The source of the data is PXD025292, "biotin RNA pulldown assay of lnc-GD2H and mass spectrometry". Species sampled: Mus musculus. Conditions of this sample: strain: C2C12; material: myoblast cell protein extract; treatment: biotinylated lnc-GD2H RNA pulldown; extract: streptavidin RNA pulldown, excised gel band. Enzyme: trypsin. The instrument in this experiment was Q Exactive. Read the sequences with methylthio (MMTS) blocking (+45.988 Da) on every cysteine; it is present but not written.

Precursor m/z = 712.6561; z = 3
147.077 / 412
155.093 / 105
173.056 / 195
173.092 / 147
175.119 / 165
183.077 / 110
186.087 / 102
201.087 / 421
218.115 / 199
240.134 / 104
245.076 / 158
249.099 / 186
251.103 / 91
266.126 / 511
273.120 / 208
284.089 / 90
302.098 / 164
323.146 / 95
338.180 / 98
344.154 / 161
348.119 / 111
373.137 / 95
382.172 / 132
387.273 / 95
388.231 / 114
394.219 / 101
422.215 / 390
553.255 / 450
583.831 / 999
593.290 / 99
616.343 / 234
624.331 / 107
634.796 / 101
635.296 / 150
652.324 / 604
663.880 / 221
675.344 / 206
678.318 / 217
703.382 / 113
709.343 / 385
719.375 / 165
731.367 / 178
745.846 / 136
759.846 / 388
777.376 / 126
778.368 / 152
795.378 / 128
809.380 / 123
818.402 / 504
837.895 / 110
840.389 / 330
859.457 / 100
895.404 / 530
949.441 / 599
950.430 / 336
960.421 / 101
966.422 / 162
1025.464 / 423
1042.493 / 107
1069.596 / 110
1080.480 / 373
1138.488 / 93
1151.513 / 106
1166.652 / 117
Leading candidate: HQGVMVGMGQKDSYVGDEAQ
Chance of being right: 0.99
Alternative assignments: -
Mods: none | Elemental formula: C88H138N26O32S2 | Mass error: +2.5 ppm | Bond coverage: 16 of 19 | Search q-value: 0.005 | Measured neutral mass: 2134.946 Da | Cleavage: one end was not made by the enzyme | Order not fixed by the main ion series: H1-Q2, G9-Q10, K11-D12
Fragment assignments:
147.077 y1
173.056 internal GD
186.087 internal QG
201.087 y2-NH3
218.115 y2
245.076 internal DE
249.099 b2-NH3
251.103 internal SY
266.126 b2
284.089 internal GDE-H2O
302.098 internal GDE
323.146 b3
373.137 internal GDEA
394.219 a4
422.215 b4
553.255 b5
624.331 a6
634.796 b12++
635.296 b6-NH3
652.324 b6
678.318 b13++
709.343 b7
759.846 b14++
809.380 b15++
837.895 b16++
840.389 b8
895.404 b17++
1025.464 b10